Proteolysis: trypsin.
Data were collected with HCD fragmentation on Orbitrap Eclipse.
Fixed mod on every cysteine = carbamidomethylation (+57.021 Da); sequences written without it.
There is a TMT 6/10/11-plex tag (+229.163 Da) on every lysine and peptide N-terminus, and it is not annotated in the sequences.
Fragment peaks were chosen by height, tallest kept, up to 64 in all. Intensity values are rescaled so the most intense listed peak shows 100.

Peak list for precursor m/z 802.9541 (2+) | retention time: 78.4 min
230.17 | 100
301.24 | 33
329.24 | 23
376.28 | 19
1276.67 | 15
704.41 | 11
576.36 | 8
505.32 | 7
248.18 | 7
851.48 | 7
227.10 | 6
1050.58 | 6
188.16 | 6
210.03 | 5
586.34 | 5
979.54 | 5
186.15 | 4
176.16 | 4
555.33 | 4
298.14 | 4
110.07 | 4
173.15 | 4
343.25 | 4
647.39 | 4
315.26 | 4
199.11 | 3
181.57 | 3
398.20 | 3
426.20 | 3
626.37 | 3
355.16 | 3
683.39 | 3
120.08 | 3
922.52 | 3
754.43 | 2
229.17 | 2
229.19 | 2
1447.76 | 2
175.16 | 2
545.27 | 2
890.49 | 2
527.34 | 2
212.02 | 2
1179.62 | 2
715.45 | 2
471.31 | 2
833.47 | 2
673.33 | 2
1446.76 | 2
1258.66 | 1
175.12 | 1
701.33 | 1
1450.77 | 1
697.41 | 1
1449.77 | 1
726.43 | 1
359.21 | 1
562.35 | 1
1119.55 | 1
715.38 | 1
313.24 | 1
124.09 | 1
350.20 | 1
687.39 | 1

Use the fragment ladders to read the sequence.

Precursor record: m/z 802.9541 | charge 2+ | neutral mass 1603.894 Da.

y ladder, read from the C-terminal end, beginning with water plus a proton (19.018):
y1 376.28: +357.26 = K(+229.16)
y2 505.32: +129.04 = E
y3 576.36: +71.04 = A
y4 647.39: +71.03 = A
y5 704.41: +57.02 = G
y6 851.48: +147.07 = F
y7 922.52: +71.04 = A
y8 979.54: +57.02 = G
y9 1050.58: +71.04 = A
y10 1179.62: +129.04 = E
y11 1276.67: +97.05 = P
Delta mass, final y ion to intact peptide (MH+): 328.23 = V with the terminal +229.16

b ions in order from the N-terminus, measured from a proton (1.007):
b1 329.24: +328.23 = V with the terminal +229.16
b3 555.33: +226.09 = a gap that could be E + P
b4 626.37: +71.04 = A
b5 683.39: +57.02 = G
b6 754.43: +71.04 = A

The peptide assignment is VPEAGAFGAAEK, for which the calculated mass is 1603.898 Da.

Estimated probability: 99%
Peak identities: 376.28 y1 +K, 505.32 y2 +E, 576.36 y3 +A, 647.39 y4 +A, 704.41 y5 +G, 851.48 y6 +F, 922.52 y7 +A, 979.54 y8 +G, 1050.58 y9 +A, 1179.62 y10 +E, 1276.67 y11 +P, 329.24 b1 +V, 555.33 b3 +PE, 626.37 b4 +A, 683.39 b5 +G, 754.43 b6 +A, 687.39 y5-NH3, 833.47 y6-H2O, 1258.66 y11-H2O, 301.24 a1, 527.34 a3, 726.43 a6, 199.11 internal-PE-CO, 227.10 internal-PE, 298.14 internal-PEA, 355.16 internal-PEAG, 426.20 internal-PEAGA, 120.08 immonium F, 230.17 cleaved tag